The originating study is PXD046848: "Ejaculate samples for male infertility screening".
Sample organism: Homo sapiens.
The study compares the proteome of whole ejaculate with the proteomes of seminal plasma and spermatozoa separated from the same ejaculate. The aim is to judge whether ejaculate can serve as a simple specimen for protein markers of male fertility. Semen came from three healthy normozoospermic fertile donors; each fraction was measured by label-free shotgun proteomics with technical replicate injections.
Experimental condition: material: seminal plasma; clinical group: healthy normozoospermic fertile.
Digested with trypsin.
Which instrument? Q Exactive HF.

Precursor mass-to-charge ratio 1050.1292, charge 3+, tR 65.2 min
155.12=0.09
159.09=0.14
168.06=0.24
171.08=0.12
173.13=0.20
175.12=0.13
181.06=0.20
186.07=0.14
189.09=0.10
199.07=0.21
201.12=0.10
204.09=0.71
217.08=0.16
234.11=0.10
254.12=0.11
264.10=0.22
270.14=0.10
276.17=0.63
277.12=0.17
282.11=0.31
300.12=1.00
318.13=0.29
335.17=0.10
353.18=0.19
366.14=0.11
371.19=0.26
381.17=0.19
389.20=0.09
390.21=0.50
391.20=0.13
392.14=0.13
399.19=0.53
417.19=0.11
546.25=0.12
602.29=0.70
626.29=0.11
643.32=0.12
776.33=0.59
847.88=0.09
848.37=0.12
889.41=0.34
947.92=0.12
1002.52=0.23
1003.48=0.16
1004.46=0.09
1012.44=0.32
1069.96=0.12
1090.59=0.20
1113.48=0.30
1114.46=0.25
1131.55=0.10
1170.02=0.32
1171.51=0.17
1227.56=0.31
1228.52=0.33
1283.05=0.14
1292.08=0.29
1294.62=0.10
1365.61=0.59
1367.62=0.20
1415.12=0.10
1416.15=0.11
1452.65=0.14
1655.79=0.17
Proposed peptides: no peptide assigned